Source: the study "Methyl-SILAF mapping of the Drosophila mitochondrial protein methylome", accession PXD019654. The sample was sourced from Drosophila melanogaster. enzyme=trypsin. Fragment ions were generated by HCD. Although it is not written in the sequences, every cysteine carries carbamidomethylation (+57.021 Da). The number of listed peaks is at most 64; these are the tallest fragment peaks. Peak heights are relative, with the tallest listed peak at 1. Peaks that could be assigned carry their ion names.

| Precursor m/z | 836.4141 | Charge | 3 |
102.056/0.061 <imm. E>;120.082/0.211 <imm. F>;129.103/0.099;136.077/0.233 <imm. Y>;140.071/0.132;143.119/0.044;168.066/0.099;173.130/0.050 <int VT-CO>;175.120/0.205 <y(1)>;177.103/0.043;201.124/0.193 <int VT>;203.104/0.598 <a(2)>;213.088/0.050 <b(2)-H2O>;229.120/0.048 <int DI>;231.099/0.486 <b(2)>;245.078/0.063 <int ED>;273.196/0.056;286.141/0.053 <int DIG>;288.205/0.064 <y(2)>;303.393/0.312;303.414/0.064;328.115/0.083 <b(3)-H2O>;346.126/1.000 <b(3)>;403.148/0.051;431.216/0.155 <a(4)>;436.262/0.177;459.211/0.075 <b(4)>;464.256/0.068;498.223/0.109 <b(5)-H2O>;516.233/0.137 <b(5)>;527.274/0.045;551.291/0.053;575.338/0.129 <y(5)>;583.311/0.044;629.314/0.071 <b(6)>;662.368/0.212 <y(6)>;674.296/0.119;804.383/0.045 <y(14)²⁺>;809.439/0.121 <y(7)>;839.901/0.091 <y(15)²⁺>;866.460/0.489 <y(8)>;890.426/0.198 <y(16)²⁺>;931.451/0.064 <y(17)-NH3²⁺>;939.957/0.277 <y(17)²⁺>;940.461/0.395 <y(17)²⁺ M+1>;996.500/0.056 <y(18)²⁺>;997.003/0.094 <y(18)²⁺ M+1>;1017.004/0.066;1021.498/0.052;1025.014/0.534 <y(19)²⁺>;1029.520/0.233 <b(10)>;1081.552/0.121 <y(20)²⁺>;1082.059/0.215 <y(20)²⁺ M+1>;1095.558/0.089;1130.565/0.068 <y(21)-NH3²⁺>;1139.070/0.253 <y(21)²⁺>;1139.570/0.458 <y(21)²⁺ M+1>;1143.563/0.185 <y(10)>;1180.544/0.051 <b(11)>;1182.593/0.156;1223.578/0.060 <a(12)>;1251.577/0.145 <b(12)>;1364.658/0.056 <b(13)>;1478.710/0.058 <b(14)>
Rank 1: TEDIGIVTAEEALNYGFSGVMLR with a sodium ion in place of a proton (+21.982 Da); the site is not settled
Match probability: 0.90
Organism: Drosophila melanogaster; Precursor neutral mass: 2506.220 Da